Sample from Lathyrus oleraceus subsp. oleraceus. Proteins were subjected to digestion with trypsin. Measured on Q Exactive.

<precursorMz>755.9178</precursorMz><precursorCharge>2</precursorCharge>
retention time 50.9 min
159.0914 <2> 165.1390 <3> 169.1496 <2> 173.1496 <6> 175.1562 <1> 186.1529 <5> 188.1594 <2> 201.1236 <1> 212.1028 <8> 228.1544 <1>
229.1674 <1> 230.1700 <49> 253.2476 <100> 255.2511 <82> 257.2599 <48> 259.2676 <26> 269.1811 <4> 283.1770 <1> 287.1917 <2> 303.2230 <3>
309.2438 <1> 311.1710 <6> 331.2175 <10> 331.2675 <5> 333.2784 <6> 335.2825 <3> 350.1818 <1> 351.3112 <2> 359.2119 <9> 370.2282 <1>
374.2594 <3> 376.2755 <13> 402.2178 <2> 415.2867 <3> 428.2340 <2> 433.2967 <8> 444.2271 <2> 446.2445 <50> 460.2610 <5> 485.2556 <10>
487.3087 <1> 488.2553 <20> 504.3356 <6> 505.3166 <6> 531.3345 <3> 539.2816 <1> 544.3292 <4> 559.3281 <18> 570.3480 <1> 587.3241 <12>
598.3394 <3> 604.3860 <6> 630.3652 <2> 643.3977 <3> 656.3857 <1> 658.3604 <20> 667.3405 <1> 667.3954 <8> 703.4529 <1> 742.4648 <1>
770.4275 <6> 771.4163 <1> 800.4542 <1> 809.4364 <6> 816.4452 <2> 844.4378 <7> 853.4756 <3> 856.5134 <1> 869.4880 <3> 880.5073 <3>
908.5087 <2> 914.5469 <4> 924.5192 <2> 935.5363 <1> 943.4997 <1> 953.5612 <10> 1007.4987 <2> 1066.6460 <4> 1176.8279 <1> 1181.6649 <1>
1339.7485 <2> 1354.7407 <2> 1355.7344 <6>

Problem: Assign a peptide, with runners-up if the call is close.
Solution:
#1 (tmt)-EEVAWYAGK(tmt) 0.99

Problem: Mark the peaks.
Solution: 159.0914 -> immonium W, 230.1700 -> whole tag, 331.2175 -> a1, 359.2119 -> b1, 376.2755 -> y1, 415.2867 -> y2-H2O, 433.2967 -> y2, 460.2610 -> a2, 487.3087 -> y3-NH3, 488.2553 -> b2, 504.3356 -> y3, 559.3281 -> a3, 587.3241 -> b3, 630.3652 -> a4, 658.3604 -> b4, 667.3954 -> y4, 816.4452 -> a5, 844.4378 -> b5, 853.4756 -> y5, 924.5192 -> y6, 1007.4987 -> b6

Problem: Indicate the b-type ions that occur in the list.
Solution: b1, b2, b3, b4, b5 and b6.